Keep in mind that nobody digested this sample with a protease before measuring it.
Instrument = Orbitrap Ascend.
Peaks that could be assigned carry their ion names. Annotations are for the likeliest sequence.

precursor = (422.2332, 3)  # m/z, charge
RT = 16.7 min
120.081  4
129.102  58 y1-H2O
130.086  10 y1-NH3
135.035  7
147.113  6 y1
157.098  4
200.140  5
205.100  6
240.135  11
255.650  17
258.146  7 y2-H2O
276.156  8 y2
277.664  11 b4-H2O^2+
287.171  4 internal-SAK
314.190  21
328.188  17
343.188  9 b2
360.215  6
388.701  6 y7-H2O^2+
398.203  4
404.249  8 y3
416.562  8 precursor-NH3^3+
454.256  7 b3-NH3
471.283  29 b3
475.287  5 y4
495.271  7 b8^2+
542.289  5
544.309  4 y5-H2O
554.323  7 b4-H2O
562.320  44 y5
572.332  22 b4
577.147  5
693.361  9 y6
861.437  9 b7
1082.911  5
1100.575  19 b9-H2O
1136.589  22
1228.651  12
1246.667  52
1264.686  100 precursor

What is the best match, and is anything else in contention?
{"RWKTMSAKEK": "confident, 99%"}

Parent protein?
High mobility group protein B1 (HMGB1, P09429), residues 48 to 57; number of other genes with the same peptide: 2.

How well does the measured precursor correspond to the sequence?
That is an error of +1.6 ppm, since the calculated m/z is 422.2325.

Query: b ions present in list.
b2, b3, b4, b7 and b8.